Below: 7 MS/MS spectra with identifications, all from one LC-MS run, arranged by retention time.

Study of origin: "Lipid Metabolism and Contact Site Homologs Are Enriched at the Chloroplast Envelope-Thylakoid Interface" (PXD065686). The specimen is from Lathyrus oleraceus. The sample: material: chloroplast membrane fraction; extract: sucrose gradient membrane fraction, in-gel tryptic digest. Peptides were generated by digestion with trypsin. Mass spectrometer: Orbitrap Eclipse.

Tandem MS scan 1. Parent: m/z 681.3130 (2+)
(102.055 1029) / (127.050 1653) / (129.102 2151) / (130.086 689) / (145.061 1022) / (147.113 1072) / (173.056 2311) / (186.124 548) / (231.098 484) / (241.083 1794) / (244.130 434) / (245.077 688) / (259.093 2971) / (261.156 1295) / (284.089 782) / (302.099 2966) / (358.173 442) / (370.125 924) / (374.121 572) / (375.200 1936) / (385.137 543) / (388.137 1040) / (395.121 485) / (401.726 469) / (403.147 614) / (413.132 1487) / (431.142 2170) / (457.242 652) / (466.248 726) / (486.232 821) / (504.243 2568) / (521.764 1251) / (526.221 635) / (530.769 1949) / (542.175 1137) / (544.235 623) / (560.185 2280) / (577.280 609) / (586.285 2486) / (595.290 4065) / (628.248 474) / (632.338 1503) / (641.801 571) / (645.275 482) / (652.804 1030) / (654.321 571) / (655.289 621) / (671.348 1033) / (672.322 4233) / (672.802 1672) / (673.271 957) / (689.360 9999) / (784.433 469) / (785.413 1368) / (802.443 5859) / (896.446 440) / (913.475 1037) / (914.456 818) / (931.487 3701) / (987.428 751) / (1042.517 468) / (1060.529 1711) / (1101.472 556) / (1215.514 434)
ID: GDEEELGKENNK (prob. 99%)
Matched peaks:
y1: 147.113
y2: 261.156
y3: 375.200
y4: 504.243
y5: 632.338
y6: 689.360
y7: 802.443
y7^2: 401.726
y8: 931.487
y8^2: 466.248
y9: 1060.529
y9^2: 530.769
y10^2: 595.290
y11^2: 652.804
b2: 173.056
b3: 302.099
b4: 431.142
b5: 560.185
b6: 673.271
b9: 987.428
b10: 1101.472
b11: 1215.514
y1-H2O: 129.102
y1-NH3: 130.086
y2-NH3: 244.130
y3-NH3: 358.173
y4-H2O: 486.232
y6-H2O: 671.348
y7-H2O: 784.433
y7-NH3: 785.413
y8-H2O: 913.475
y8-NH3: 914.456
y8-H2O^2: 457.242
y9-H2O: 1042.517
y9-H2O^2: 521.764
y10-H2O^2: 586.285
b3-H2O: 284.089
b4-H2O: 413.132
b5-H2O: 542.175
a2: 145.061
a4: 403.147
a6: 645.275
p-NH3^2: 672.802
internal GK: 186.124
internal EE-CO: 231.098
internal EE-H2O: 241.083
internal DE: 245.077
internal EE: 259.093
internal EEE-H2O: 370.125
internal DEE: 374.121
internal EEE: 388.137
Imm-E: 102.055

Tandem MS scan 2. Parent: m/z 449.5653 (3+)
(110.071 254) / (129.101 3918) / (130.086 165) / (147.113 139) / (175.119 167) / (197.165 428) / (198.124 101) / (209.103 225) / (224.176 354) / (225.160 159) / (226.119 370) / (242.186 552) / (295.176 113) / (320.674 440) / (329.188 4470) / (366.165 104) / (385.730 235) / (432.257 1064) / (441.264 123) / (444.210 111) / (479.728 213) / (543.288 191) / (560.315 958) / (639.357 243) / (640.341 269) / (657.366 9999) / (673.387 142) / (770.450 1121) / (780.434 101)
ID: AHDVNHGLNLEK (prob. 90%)
Matched peaks:
y1: 147.113
y6: 673.387
b2: 209.103
b7^2: 366.165
b9^2: 479.728
y1-H2O: 129.101
y1-NH3: 130.086
Imm-H: 110.071
Likely also present: KLPQGLSR [z=2] - y1 175.119, b2 242.186, y4 432.257, y5 560.315, y6 657.366, y7 770.450

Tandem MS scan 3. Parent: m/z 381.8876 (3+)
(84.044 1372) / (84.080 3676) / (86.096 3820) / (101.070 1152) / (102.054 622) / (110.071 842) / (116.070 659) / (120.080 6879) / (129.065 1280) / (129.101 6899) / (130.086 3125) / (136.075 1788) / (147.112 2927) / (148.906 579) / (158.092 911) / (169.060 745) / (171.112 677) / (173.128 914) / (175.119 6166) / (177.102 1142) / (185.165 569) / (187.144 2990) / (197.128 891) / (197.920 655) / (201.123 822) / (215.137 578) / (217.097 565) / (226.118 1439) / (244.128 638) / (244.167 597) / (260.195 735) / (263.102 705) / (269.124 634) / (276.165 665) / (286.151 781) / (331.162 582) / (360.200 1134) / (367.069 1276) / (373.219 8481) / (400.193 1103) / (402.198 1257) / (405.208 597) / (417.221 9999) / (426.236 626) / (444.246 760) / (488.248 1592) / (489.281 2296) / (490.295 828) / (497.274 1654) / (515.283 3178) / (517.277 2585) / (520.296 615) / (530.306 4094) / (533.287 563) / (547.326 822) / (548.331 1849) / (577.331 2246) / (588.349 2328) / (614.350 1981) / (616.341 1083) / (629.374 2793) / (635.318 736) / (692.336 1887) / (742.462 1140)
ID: ASDKIVLGGQR (prob. 99%)
Matched peaks:
y1: 175.119
y3: 360.200
y4: 417.221
y5: 530.306
y6: 629.374
y7: 742.462
b4: 402.198
b5: 515.283
b6: 614.350
y1-NH3: 158.092
y2-NH3: 286.151
y4-NH3: 400.193
b5-H2O: 497.274
internal SDK: 331.162
internal SDKI: 444.246
Imm-Q-NH3: 84.044
Imm-K-NH3: 84.080
Imm-L/I: 86.096
Imm-Q: 101.070

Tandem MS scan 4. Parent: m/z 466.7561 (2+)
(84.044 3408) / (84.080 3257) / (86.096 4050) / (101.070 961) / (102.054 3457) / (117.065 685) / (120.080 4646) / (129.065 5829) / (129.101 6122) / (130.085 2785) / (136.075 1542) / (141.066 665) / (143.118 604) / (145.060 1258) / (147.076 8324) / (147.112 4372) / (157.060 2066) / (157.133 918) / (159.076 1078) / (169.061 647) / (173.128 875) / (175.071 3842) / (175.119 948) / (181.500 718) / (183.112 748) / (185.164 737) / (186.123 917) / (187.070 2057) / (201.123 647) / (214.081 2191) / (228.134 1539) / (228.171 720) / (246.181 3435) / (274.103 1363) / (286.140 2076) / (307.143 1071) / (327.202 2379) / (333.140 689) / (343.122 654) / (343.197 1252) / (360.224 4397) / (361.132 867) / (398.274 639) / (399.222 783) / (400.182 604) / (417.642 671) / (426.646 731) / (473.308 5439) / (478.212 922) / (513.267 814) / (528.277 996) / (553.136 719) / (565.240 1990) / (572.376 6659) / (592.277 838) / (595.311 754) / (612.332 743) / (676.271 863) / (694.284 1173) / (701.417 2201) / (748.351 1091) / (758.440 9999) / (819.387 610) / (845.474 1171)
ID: SSGEVINVK (prob. 99%)
Matched peaks:
y1: 147.112
y2: 246.181
y3: 360.224
y4: 473.308
y5: 572.376
y6: 701.417
y7: 758.440
y8: 845.474
b2: 175.071
b4: 361.132
y1-H2O: 129.101
y1-NH3: 130.085
y2-H2O: 228.171
y3-NH3: 343.197
b2-H2O: 157.060
b3-H2O: 214.081
b4-H2O: 343.122
a2: 147.076
a4: 333.140
internal SG-CO: 117.065
internal SG: 145.060
internal GE-CO: 159.076
internal GE-H2O: 169.061
internal GE: 187.070
internal IN: 228.134
internal SGE: 274.103
internal GEV: 286.140
internal VIN: 327.202
internal GEVI: 399.222
Imm-E-H2O: 84.044
Imm-K-NH3: 84.080
Imm-L/I: 86.096
Imm-E: 102.054

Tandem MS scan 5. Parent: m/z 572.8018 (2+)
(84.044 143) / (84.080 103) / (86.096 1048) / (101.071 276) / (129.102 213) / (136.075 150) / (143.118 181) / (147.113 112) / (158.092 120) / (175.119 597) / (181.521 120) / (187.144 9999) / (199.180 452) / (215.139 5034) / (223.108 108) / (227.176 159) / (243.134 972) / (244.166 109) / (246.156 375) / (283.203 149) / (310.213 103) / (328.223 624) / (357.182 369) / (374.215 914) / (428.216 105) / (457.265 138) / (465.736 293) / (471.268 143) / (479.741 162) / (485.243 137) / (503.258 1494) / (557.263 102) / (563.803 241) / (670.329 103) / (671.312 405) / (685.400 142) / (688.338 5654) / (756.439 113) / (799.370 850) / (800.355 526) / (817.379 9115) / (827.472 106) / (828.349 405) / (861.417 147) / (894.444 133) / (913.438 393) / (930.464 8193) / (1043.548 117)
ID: TLIENAEQAR (prob. 99%)
Matched peaks:
y1: 175.119
y2: 246.156
y3: 374.215
y4: 503.258
y6: 688.338
y7: 817.379
y8: 930.464
y8^2: 465.736
y9: 1043.548
b2: 215.139
b3: 328.223
b4: 457.265
y1-NH3: 158.092
y4-H2O: 485.243
y5-NH3: 557.263
y6-H2O: 670.329
y6-NH3: 671.312
y7-H2O: 799.370
y7-NH3: 800.355
y8-NH3: 913.438
b3-H2O: 310.213
a2: 187.144
internal LI-CO: 199.180
internal LI: 227.176
internal IE: 243.134
internal IENA: 428.216
Imm-E-H2O: 84.044
Imm-L/I: 86.096
Imm-Q: 101.071

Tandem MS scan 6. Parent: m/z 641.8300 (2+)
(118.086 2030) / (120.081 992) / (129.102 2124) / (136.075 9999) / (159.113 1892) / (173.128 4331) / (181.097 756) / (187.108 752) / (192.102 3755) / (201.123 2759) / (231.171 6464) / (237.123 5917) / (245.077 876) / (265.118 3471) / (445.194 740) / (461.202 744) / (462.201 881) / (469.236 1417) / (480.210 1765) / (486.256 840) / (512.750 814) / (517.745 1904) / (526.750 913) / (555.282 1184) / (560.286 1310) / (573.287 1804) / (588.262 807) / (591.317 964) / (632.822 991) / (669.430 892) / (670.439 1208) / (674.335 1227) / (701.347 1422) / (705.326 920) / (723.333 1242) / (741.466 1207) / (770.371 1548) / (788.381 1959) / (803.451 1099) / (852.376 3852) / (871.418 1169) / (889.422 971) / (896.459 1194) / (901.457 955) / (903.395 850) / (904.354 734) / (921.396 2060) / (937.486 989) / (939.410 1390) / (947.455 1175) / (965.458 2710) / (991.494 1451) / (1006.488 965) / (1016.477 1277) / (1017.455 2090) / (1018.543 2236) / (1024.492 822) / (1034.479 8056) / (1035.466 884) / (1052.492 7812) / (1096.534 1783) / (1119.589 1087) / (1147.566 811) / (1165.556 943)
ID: YTNTKDELSLV (prob. 99%)
Matched peaks:
y1: 118.086
y2: 231.171
y7: 803.451
y9: 1018.543
y10: 1119.589
b2: 265.118
b4: 480.210
b6: 723.333
b7: 852.376
b8: 965.458
b9: 1052.492
b9^2: 526.750
b4-H2O: 462.201
b6-H2O: 705.326
b8-H2O: 947.455
b9-H2O: 1034.479
b9-NH3: 1035.466
b9-H2O^2: 517.745
b10-H2O: 1147.566
a2: 237.123
a9: 1024.492
p-H2O^2: 632.822
internal LS-CO: 173.128
internal LS: 201.123
internal DE: 245.077
internal DELS: 445.194
internal KDEL: 486.256
Imm-Y: 136.075

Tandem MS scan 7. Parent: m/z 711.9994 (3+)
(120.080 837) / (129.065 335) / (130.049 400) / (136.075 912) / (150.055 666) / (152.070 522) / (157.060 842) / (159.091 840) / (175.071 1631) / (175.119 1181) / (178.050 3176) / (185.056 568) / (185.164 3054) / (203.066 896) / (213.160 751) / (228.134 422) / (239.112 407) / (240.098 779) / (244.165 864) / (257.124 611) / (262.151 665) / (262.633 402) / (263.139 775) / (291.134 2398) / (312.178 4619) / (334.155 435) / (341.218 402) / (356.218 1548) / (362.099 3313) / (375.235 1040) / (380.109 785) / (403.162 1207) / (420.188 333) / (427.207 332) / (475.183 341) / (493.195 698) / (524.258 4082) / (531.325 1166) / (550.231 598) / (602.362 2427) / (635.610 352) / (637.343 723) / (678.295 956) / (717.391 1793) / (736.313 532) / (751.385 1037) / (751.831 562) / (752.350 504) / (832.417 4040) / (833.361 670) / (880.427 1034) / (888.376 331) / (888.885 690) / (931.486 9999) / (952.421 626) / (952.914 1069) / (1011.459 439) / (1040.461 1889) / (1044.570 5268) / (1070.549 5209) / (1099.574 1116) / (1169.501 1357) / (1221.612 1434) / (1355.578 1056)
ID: IVQQYFWEC[+57.0215]ENLPDHR (prob. 99%)
Matched peaks:
y1: 175.119
y2: 312.178
y3: 427.207
y4: 524.258
y4^2: 262.633
y5: 637.343
y6: 751.385
y7: 880.427
y8: 1040.461
y9: 1169.501
y10: 1355.578
y10^2: 678.295
y11^2: 751.831
y12^2: 833.361
b2: 213.160
b3: 341.218
y13-H2O^2: 888.376
y13-NH3^2: 888.885
y14-H2O^2: 952.421
y14-NH3^2: 952.914
a2: 185.164
internal QQY: 420.188
Imm-F: 120.080
Imm-Y: 136.075
Imm-W: 159.091